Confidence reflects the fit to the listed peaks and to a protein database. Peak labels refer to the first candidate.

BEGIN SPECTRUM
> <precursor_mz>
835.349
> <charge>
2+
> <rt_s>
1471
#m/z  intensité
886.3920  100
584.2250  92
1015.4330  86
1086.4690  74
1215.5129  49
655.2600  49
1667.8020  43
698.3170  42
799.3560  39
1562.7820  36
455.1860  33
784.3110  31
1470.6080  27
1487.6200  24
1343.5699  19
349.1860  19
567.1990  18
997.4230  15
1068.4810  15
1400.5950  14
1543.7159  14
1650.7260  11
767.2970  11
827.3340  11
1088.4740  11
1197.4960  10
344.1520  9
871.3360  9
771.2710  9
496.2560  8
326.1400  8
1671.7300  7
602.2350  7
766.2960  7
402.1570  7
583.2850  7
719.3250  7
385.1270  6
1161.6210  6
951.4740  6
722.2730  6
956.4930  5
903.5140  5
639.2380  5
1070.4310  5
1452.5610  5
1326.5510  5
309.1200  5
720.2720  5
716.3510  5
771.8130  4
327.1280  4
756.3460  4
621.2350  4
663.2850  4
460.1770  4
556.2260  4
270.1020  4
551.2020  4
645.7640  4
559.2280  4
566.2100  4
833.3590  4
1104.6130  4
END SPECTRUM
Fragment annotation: y3+ 349.1860, y4+ 496.2560, y5+ 583.2850, y6+ 698.3170, y7+ 799.3560, y8+ 886.3920, y9+ 1015.4330, y10+ 1086.4690, y11+ 1215.5129, y12+ 1343.5699, y13+ 1400.5950, y14+ 1487.6200, b4+ 327.1280, b5+ 455.1860, b6+ 584.2250, b7+ 655.2600, b8+ 784.3110, b9+ 871.3360, b14+ 1452.5610, y9-H2O+ 997.4230, y11-H2O+ 1197.4960, y12-NH3+ 1326.5510, y12-H2O++ 663.2850, y14-NH3+ 1470.6080, b4-H2O+ 309.1200, b6-H2O+ 566.2100, b6-NH3+ 567.1990, b8-H2O+ 766.2960, internal ASGQ 344.1520, internal SGQE 402.1570
Sequence: [-17.0265]-QASGQEAESTDSFMAK (99%)
Formula: C68H104N18O29S; Backbone bonds with an ion: 13 of 15; Protein: Catalase (PDIGIT_LOCUS8068, A0A9W4UIM9); Protein positions: 39-54; Neutral mass: 1668.683 Da; Stretches of unproven order: Q1-A2, A15-K16

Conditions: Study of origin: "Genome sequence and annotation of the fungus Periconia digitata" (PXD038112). Species: Periconia digitata. Digestion enzyme: trypsin. Data were collected on timsTOF Pro.